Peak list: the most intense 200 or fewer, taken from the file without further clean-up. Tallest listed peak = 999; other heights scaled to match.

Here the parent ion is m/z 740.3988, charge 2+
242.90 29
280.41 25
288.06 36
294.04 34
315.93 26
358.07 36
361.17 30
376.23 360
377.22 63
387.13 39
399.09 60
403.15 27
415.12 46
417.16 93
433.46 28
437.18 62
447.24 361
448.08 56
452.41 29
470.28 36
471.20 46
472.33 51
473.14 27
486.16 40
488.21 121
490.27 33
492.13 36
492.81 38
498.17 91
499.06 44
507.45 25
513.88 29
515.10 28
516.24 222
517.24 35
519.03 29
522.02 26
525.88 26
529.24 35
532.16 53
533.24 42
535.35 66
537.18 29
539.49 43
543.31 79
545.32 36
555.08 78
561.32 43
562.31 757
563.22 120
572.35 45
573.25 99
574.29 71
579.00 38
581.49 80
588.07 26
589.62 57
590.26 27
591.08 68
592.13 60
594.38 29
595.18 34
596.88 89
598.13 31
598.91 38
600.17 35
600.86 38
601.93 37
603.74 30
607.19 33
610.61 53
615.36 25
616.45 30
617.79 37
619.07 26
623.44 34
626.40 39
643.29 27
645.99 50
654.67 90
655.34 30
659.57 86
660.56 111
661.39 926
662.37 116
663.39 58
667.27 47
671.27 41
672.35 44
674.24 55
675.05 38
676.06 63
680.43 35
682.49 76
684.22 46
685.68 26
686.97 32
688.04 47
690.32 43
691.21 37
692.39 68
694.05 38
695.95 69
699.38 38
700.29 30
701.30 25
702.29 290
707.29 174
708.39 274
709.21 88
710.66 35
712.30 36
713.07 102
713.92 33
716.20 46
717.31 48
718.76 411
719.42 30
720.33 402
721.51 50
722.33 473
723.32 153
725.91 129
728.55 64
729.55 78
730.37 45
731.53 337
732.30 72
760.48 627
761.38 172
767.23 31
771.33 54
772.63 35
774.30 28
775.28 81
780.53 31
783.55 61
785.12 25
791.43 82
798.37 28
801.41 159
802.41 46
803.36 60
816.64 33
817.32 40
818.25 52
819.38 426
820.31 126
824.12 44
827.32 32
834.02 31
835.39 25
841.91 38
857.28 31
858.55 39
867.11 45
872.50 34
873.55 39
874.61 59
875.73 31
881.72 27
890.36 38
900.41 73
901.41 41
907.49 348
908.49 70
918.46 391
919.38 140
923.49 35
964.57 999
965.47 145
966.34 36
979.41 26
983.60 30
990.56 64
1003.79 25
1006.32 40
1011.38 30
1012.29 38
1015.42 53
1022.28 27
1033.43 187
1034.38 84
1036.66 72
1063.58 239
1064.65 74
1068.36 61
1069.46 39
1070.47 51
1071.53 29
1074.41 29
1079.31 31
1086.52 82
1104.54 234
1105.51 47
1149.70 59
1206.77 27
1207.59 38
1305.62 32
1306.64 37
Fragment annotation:
  376.23 y1
  447.24 y2
  562.31 y3
  661.39 y4
  760.48 y5
  907.49 y6
  964.57 y7
  1063.58 y8
  596.88 y9++
  288.06 b3
  417.16 b4
  516.24 b5
  573.25 b6
  720.33 b7
  819.38 b8
  918.46 b9
  1033.43 b10
  1104.54 b11
  399.09 b4-H2O
  498.17 b5-H2O
  702.29 b7-H2O
  801.41 b8-H2O
  900.41 b9-H2O
  1015.42 b10-H2O
  1086.52 b11-H2O
  488.21 a5
  731.53 prec-H2O++
  377.22 y1 M+1
  448.08 y2 M+1
  517.24 b5 M+1
  563.22 y3 M+1
  662.37 y4 M+1
  721.51 b7 M+1
  761.38 y5 M+1
  802.41 b8-H2O M+1
  820.31 b8 M+1
  901.41 b9-H2O M+1
  908.49 y6 M+1
  919.38 b9 M+1
  965.47 y7 M+1
  1034.38 b10 M+1
  1064.65 y8 M+1
  1105.51 b11 M+1
Plausible peptides: {"TGEEVGFVVDAK[+229.1629]": "99%"}
Monoisotopic mass: 1478.7820 Da; Precursor mass error: +0.7 ppm; Bond coverage: 9 of 11; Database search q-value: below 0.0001; Source protein: Filamin-B (FLNB, O75369); Protein's organism: Homo sapiens; Neutral mass: 1478.783 Da; Residues the ladder does not order: T1-E3

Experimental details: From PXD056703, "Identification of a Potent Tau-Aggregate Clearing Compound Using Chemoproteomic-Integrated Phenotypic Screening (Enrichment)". This one is from Homo sapiens. The protein sample was treated with trypsin for digestion. Mass spectrometer: Orbitrap Fusion Lumos. Fragmentation method: CID. MS2 resolution: low (0.5 m/z tolerance).